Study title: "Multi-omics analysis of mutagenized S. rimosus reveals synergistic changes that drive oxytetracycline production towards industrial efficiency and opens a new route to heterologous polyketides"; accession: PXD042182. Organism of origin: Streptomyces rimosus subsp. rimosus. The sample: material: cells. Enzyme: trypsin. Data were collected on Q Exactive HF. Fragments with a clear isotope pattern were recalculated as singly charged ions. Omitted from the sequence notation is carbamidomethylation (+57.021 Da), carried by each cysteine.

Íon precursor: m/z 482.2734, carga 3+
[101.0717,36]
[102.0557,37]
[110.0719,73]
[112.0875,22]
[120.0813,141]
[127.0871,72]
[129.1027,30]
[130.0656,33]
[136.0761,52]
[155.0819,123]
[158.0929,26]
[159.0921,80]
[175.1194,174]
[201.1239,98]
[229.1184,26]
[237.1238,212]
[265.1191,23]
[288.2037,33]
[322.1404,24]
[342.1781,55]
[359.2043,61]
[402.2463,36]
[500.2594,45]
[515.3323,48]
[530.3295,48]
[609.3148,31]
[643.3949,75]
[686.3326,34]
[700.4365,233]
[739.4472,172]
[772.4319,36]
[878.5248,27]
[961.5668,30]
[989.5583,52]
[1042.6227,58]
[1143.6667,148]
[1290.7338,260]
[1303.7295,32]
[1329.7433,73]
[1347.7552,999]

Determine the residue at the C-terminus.
Residue: arginine (R).

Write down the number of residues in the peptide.
It has 13 residues.

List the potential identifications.
PGFTFRPLAVPSR (99%)

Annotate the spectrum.
y12 = 1347.76; y11 = 1290.73; y1 = 175.12; y7 = 739.45; y10 = 1143.67; immonium F = 120.08; b2 = 155.08; y12-H2O = 1329.74; a2 = 127.09; y3 = 359.20; y9 = 1042.62; y3-NH3 = 342.18; y8-NH3 = 878.52; y1-NH3 = 158.09; immonium R-NH3 = 112.09

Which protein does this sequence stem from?
Cupin domain protein (SRIMR7_40195, A0ABY3ZIZ9), residues 15 to 27.

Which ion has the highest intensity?
The identity of the m/z 1347.7552 peak is y12: the last 12 residues (GFTFRPLAVPSR), charge 1+.